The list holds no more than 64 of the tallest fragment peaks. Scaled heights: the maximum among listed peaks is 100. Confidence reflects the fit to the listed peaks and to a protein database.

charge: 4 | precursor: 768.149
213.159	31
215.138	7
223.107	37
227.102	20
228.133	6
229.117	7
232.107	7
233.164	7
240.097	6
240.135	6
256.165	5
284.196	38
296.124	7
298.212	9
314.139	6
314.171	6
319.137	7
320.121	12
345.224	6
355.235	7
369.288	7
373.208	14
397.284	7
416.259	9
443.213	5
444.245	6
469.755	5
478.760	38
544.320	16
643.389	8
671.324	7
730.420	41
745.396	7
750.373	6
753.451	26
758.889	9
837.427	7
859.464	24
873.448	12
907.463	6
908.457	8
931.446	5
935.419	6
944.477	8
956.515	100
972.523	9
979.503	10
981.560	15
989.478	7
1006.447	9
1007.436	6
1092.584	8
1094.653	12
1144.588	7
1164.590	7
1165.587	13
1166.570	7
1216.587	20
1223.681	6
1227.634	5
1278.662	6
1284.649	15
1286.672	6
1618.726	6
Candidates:
- VLAIATDDPLAEKYNDIGDVPESVQAGIR (fairly confident)
Modified residues: none
Chemical formula: C134H217N35O47
Explained intensity: 49%
Backbone bonds with an ion: 11 of 28
Organism: Phaeodactylum tricornutum
What each peak is:
213.16 b2+
227.10 internal PE
228.13 internal VQ
229.12 internal DI
256.17 internal AIA
284.20 b3+
298.21 internal LAI
314.17 internal LAE
345.22 y3+
369.29 a4+
397.28 b4+
416.26 y4+
469.76 y9-H2O++
478.76 y9++
544.32 y5+
643.39 y6+
730.42 y7+
859.46 y8+
956.52 y9+
1227.63 y12+

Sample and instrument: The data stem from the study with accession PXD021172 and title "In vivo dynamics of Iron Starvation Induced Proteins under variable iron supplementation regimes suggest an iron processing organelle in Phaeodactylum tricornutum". Sampled organism(s): Phaeodactylum tricornutum. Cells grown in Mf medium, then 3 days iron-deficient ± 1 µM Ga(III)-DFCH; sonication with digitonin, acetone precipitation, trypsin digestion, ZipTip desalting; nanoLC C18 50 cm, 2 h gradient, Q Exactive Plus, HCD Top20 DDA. Experimental condition: material: cells. Peptides were generated by digestion with trypsin. The peptides were measured on Q Exactive Plus.